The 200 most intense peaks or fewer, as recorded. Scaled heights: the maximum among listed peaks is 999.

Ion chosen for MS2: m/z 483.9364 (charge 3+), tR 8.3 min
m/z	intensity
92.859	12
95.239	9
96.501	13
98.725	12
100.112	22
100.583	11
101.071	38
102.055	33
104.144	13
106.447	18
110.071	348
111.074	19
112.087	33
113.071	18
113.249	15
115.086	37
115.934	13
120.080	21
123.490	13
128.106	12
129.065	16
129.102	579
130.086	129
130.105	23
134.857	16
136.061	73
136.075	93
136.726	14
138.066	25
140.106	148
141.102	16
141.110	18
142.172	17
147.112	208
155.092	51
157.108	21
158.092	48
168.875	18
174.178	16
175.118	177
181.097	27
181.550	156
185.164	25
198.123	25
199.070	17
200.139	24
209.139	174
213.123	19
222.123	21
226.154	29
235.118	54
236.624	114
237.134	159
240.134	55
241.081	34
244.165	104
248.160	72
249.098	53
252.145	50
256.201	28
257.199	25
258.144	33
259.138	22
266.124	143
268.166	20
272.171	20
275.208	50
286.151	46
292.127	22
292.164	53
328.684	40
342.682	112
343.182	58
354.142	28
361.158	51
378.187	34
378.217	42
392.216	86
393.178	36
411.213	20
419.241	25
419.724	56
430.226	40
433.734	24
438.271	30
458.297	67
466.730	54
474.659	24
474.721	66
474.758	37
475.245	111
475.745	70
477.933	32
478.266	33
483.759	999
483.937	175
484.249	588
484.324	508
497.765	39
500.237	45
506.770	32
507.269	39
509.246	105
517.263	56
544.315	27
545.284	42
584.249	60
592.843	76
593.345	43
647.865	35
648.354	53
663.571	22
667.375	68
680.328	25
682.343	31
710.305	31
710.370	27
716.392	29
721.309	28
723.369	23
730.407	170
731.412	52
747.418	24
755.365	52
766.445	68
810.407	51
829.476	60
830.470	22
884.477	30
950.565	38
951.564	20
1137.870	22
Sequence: HQPHK(+56.03)VTQYKK
How sure: 90%
Elemental formula: C66H104N20O17; Mass error: -1.0 ppm; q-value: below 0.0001; Residues whose order the peaks leave open: H1-Q2
Fragment ions:
101.07: imm. Q
110.07: imm. H
111.07: imm. H+i
129.10: y1-H2O
130.09: y1-NH3
130.11: y1-H2O+i
136.08: imm. Y
147.11: y1
249.10: b2-NH3
257.20: y2-H2O
266.12: b2
275.21: y2
342.68: b5(2+)
343.18: b5(2+)+i
392.22: b6(2+)
393.18: internal TQY
419.24: internal PHK(+56.03)
433.73: b7-H2O(2+)
438.27: y3
477.93: p-H2O(3+)
478.27: p-NH3(3+)
483.94: p(3+)
497.77: b8-H2O(2+)
500.24: b4
506.77: b8(2+)
507.27: b8(2+)+i
544.32: y8(2+)
592.84: y9(2+)
593.35: y9(2+)+i
647.87: y10-H2O(2+)
648.35: y10-NH3(2+)
667.38: y5
747.42: internal PHK(+56.03)VTQ
766.45: y6
884.48: b7
950.57: y7
951.56: y7+i

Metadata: The study covers Escherichia coli and Homo sapiens. Conditions of this sample: strain: A549; material: cells; treatment: 4% formaldehyde fixation; dose: 1 mM labeling reagent; time: 30 min labeling; medium: Ham's F-12K with 10% FBS. Cleavage enzyme: trypsin. The mass spectrometer used was Orbitrap Eclipse, with HCD as the fragmentation method.